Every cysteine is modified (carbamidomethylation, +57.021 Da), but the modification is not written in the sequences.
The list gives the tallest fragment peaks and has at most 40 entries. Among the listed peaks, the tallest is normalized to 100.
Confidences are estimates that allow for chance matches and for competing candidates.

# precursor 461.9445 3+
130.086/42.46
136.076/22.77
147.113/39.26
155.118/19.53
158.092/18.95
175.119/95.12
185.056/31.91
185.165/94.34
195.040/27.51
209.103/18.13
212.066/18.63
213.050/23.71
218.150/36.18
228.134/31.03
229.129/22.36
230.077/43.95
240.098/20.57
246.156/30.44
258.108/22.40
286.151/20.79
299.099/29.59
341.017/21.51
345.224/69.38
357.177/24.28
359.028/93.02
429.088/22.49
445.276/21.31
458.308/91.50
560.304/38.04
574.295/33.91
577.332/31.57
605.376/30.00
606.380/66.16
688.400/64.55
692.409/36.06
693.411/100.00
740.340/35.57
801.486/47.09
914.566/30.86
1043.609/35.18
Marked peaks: 130.09 y(1)-NH3 | 147.11 y(1) | 185.17 a(2) | 218.15 y(2) | 357.18 int. VQE | 445.28 y(4) | 560.30 y(5) | 577.33 y(10)-H2O++ | 688.40 y(6) | 801.49 y(7) | 914.57 y(8) | 1043.61 y(9)
Peptide candidates:
1) IVQEIIKDQVAK [very strong, 99%]
Modifications: none
Elemental formula: C62H110N16O19
Precursor error: -1.2 ppm
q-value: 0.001
From protein: Extended synaptotagmin-2 (KK1_047622, A0A151UDU8)
Organism: Cajanus cajan
Another precursor seems to contribute: DNSFIVAR/2 at m/z 461.24, with 175.12 y(1) | 230.08 b(2) | 246.16 y(2) | 345.22 y(3) | 458.31 y(4) | 605.38 y(5) | 692.41 y(6)

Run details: The sample was prepared from Cajanus cajan. The sample: material: leaf. The protein sample was treated with trypsin for digestion. For these measurements the instrument was Q Exactive HF.